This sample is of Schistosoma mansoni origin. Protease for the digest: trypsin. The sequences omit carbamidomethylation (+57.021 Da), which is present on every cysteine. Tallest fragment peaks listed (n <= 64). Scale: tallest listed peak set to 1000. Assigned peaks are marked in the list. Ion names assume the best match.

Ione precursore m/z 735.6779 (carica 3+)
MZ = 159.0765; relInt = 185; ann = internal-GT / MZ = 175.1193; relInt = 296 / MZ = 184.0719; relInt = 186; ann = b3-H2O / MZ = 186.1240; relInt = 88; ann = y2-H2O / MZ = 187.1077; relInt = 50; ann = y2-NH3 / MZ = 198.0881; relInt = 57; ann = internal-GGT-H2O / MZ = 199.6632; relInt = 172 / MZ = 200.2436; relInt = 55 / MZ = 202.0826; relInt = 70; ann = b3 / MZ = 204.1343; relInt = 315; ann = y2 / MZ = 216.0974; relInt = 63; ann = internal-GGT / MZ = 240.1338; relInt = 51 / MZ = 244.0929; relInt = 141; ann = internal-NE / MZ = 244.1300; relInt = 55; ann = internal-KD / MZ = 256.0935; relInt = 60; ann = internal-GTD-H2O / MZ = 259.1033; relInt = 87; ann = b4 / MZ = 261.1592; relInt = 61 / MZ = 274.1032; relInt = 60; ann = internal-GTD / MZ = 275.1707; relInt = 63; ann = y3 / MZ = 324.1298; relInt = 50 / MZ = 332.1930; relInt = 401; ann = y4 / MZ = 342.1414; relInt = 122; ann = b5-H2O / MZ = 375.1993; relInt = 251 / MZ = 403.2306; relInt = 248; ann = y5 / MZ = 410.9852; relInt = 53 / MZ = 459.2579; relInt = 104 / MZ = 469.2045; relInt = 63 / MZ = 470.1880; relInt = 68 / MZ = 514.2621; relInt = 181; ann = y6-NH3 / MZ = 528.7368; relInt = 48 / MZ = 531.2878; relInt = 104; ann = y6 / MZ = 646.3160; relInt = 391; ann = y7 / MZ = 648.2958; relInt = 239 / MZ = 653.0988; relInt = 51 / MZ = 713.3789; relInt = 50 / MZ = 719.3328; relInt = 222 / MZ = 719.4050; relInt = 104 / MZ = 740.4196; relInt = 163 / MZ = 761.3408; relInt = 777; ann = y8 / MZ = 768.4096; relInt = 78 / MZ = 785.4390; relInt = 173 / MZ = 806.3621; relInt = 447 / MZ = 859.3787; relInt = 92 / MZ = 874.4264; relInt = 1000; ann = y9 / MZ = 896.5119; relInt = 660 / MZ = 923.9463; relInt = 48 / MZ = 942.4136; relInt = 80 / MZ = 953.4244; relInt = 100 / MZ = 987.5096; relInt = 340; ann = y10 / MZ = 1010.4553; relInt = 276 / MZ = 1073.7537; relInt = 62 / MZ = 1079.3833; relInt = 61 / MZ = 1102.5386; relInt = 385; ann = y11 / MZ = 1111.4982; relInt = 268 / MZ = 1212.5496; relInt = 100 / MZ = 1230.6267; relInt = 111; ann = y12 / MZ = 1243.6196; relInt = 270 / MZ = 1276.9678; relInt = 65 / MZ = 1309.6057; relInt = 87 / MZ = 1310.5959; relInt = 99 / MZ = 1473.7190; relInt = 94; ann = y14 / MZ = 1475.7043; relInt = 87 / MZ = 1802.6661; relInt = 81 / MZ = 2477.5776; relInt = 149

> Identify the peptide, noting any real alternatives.
  GSGGTGTDVNEKDILDDQAGAGK - almost certain, 99%